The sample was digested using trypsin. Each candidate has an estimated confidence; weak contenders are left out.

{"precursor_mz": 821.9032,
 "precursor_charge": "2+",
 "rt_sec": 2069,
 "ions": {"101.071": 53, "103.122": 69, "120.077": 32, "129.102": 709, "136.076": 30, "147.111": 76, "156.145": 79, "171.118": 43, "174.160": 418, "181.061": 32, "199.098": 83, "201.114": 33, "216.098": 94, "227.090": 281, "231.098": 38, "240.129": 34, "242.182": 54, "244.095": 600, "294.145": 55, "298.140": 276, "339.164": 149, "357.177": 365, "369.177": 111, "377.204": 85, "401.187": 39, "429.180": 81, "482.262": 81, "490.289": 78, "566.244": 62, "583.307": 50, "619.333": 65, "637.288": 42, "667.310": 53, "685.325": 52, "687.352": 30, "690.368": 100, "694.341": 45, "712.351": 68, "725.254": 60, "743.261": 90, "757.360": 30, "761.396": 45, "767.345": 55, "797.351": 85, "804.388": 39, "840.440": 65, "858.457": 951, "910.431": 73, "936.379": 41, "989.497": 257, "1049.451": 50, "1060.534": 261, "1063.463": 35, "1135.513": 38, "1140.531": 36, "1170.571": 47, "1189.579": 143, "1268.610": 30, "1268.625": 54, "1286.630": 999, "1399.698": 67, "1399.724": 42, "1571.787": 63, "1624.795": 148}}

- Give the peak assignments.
  147.11 -> y1 +K, 377.20 -> y3 +TE, 490.29 -> y4 +I, 619.33 -> y5 +E, 690.37 -> y6 +A, 858.46 -> y8 +PA, 989.50 -> y9 +M, 1060.53 -> y10 +A, 1189.58 -> y11 +E, 1286.63 -> y12 +P, 1399.72 -> y13 +L, 244.10 -> b2 +QD, 357.18 -> b3 +L, 129.10 -> y1-H2O, 840.44 -> y8-H2O, 1268.63 -> y12-H2O, 339.16 -> b3-H2O, 566.24 -> b5-NH3, 637.29 -> b6-NH3, 767.35 -> b7-H2O, 1135.51 -> b11-H2O, 101.07 -> a1, 216.10 -> a2, 231.10 -> TE internal, 298.14 -> PEA internal, 369.18 -> PAAE internal, 429.18 -> PEAM internal, 482.26 -> PAAEI internal, 583.31 -> PAAEIT internal

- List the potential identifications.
  QDLPEAMPAAEITEK (99%)

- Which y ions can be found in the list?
  y1, y3, y4, y5, y6, y8, y9, y10, y11, y12 and y13.